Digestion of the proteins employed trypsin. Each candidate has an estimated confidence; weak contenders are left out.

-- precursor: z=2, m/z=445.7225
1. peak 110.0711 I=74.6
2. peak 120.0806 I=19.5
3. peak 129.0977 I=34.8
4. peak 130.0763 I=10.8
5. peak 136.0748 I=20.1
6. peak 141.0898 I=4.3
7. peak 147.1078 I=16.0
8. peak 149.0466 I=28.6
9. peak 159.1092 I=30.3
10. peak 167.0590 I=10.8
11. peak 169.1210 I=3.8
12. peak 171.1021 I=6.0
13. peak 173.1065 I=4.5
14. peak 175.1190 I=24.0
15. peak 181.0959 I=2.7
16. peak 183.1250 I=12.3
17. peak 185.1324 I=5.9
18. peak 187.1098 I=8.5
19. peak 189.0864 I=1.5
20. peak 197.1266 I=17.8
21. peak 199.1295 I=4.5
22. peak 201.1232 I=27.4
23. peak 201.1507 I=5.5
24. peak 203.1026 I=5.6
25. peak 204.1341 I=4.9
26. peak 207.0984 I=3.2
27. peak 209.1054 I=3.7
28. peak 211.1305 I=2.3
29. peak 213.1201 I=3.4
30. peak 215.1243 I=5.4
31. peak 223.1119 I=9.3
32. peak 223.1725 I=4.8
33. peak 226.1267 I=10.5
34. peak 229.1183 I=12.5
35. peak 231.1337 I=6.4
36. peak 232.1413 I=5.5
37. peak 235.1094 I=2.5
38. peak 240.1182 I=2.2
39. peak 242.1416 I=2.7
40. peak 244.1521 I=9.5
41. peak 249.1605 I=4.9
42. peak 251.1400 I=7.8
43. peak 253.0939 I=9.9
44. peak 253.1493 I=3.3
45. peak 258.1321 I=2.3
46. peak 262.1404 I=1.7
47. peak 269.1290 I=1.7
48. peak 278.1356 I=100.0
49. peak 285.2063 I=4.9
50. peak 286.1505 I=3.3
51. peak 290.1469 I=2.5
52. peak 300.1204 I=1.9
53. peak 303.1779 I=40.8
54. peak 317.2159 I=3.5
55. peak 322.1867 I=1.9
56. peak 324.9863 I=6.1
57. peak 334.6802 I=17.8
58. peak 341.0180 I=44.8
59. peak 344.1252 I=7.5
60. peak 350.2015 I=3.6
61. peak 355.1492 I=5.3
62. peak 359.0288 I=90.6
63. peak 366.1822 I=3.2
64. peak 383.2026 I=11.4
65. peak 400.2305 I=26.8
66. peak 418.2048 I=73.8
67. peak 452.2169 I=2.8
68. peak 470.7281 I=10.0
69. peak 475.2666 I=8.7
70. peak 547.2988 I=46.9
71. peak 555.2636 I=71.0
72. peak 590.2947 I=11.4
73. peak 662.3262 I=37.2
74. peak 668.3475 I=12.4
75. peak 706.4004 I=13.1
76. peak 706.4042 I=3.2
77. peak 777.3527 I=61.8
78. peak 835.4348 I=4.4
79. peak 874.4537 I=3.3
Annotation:
175.1190 → y_1
303.1779 → y_2
400.2305 → y_3
547.2988 → y_4
662.3262 → y_5
777.3527 → y_6
229.1183 → b_2
286.1505 → y_2-NH3
383.2026 → y_3-NH3
201.1232 → a_2
120.0806 → imm. F
Best hit: IDDFPQR
ID confidence: 0.99
Calculated monoisotopic mass: 889.4294 Da | Precursor mass error: +1.2 ppm | Share of listed intensity explained: 25% | Cleavages seen: 6 of 6 | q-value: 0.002 | Neutral mass: 889.430 Da | Residues the ladder does not order: none